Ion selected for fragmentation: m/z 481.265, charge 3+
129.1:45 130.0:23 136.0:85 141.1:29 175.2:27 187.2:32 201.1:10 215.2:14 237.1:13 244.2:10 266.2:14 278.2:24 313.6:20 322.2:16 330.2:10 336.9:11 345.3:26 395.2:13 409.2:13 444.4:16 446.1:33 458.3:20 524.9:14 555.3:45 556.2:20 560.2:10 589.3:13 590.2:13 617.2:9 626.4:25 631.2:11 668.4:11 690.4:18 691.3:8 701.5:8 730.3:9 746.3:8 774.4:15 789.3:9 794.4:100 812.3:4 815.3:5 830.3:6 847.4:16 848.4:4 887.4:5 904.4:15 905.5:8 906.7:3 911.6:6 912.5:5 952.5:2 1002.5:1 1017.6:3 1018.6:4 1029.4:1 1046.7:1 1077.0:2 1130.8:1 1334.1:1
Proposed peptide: YTEHKDIPLGLR 99%
Mods: none
Molecular formula: C65H104N18O19
Monoisotopic mass: 1440.7725 Da
Bonds covered: 9 of 11
Precursor neutral mass: 1440.773 Da
Ion assignments:
129.1 45 unknown
130.0 23 unknown
136.0 85 immonium Y
141.1 29 unknown
175.2 27 y1
187.2 32 unknown
201.1 10 unknown
215.2 14 unknown
237.1 13 a2
244.2 10 unknown
266.2 14 b4²⁺
278.2 24 y5²⁺
313.6 20 unknown
322.2 16 unknown
330.2 10 b5²⁺
336.9 11 unknown
345.3 26 y3
395.2 13 unknown
409.2 13 unknown
444.4 16 b7²⁺
446.1 33 unknown
458.3 20 y4
524.9 14 y9²⁺
555.3 45 y5
556.2 20 y5 iso1
560.2 10 unknown
589.3 13 y10²⁺
590.2 13 unknown
617.2 9 unknown
626.4 25 unknown
631.2 11 unknown
668.4 11 y6
690.4 18 unknown
691.3 8 unknown
701.5 8 unknown
730.3 9 unknown
746.3 8 unknown
774.4 15 b6
789.3 9 unknown
794.4 100 unknown
812.3 4 unknown
815.3 5 unknown
830.3 6 unknown
847.4 16 unknown
848.4 4 unknown
887.4 5 b7
904.4 15 unknown
905.5 8 unknown
906.7 3 unknown
911.6 6 y8
912.5 5 unknown
952.5 2 unknown
1002.5 1 unknown
1017.6 3 unknown
1018.6 4 unknown
1029.4 1 unknown
1046.7 1 unknown
1077.0 2 unknown
1130.8 1 unknown
1334.1 1 unknown

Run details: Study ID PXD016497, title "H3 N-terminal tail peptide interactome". Taxonomy: Xenopus laevis. Recorded for this sample: material: egg extract; extract: biotinylated H3.3 N-terminal tail peptide pull-down, streptavidin beads. Digestion enzyme: trypsin. Mass spectrometer Orbitrap Fusion, fragmentation HCD. MS2 resolution: low (0.5 m/z tolerance).